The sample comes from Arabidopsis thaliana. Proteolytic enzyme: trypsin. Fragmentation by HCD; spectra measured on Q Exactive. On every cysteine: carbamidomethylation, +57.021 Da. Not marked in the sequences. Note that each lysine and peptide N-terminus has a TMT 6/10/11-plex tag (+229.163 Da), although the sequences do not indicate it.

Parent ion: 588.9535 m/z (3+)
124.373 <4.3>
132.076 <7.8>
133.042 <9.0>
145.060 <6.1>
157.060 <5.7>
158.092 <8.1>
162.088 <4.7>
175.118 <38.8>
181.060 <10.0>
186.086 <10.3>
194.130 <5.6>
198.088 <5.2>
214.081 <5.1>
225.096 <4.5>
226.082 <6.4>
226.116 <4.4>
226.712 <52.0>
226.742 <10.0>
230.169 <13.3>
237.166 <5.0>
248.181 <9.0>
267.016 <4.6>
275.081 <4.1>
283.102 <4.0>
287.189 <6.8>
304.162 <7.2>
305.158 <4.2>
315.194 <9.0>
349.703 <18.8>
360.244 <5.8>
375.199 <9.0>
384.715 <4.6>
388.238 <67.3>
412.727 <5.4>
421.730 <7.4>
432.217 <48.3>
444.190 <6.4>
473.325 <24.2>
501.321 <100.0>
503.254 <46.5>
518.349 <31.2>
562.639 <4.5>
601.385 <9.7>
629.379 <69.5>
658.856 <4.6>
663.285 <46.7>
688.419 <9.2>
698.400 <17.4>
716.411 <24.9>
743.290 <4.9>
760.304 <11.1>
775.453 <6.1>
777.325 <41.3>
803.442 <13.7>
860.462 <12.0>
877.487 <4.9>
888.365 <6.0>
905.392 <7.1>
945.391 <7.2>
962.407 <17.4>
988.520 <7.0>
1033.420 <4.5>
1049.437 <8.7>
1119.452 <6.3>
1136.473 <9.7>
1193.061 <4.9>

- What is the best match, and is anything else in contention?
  {"GTLQSSGQNCAGAER": "very strong, 99%"}

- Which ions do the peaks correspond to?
    133.042 imm(C(cam))
  145.060 internal SG
  158.092 y_1-NH3
  175.118 y_1
  186.086 internal GQ
  230.169 tag ion
  275.081 internal NC
  287.189 b_1
  304.162 y_2
  360.244 a_2
  375.199 y_3
  388.238 b_2
  432.217 y_4
  444.190 y_8-H2O++
  473.325 a_3
  501.321 b_3
  503.254 y_5
  601.385 a_4
  629.379 b_4
  663.285 y_6
  688.419 a_5
  698.400 b_5-H2O
  716.411 b_5
  760.304 y_7-NH3
  775.453 a_6
  777.325 y_7
  803.442 b_6
  860.462 b_7
  888.365 y_8-NH3
  905.392 y_8
  962.407 y_9
  988.520 b_8
  1049.437 y_10
  1119.452 y_11-NH3
  1136.473 y_11

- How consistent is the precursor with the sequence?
  Since the calculated m/z is 588.9547, the error works out to -2.1 ppm.

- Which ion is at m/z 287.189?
  Peak m/z 287.189 -> b_1: the first residue (G), charge 1+.

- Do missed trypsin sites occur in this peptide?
  No missed sites.